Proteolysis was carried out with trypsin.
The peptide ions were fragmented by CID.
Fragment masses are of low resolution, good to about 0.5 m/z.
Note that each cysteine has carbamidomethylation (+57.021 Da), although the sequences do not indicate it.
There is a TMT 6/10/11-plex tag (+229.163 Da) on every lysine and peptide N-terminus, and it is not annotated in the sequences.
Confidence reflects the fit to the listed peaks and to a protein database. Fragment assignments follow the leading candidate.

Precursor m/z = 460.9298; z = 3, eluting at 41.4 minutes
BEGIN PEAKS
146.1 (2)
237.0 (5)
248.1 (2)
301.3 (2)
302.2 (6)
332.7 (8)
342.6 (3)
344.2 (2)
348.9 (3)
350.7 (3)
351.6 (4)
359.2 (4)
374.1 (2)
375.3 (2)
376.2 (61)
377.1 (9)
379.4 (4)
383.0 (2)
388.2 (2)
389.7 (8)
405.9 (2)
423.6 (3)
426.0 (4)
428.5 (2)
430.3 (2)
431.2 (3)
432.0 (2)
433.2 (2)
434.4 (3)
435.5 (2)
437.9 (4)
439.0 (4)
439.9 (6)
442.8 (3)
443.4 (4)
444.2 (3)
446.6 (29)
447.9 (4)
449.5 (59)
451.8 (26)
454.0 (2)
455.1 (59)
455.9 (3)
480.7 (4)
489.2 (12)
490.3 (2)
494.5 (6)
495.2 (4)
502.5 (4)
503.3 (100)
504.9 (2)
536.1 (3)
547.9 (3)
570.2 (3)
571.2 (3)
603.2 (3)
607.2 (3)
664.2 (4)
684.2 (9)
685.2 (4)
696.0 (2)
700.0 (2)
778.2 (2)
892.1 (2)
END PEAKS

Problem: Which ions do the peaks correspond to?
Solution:
376.2 y1 +K
489.2 y2 +L
603.2 y3 +N
607.2 b3 +M(ox)MV
664.2 b4 +G
332.7 b4^2
778.2 b5 +N
389.7 b5^2
446.6 b6^2 +N
503.3 b7^2 +L
455.1 prec-H2O^3
490.3 y2 13C

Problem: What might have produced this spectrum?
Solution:
- M(ox)MVGNNLK - probable, 90%
- MM(ox)VGNNLK - unlikely, 10%